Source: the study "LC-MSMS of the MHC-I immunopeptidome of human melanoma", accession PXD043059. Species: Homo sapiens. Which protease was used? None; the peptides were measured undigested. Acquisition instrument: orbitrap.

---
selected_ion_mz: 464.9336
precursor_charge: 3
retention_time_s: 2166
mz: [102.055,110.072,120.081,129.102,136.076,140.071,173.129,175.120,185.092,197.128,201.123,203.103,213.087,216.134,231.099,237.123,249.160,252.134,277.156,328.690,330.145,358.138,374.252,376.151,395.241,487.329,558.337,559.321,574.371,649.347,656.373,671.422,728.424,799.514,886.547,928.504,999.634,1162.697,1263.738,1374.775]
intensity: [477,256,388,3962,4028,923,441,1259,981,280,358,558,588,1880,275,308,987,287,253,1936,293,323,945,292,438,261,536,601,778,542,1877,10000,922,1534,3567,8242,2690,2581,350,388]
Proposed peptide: ETYLSKPSIAKR (near certain)
Calculated monoisotopic mass: 1391.7773 Da; Precursor error: +1.2 ppm; Bond coverage: 10 of 11; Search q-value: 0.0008; Source protein: SLIT-ROBO Rho GTPase-activating protein 1 (SRGAP1, Q7Z6B7); Residues whose order the peaks leave open: A10-K11
Interpreted peaks:
y1 175.120
y3 374.252
y4 487.329
y5 574.371
y6 671.422
y7 799.514
y8 886.547
y9 999.634
y10 1162.697
y11 1263.738
b2 231.099
b2-H2O 213.087
b3-H2O 376.151
a1 102.055
a2 203.103
LS-CO internal 173.129
PS internal 185.092
LS internal 201.123
SK internal 216.134
YL-CO internal 249.160
YL internal 277.156
immonium Y 136.076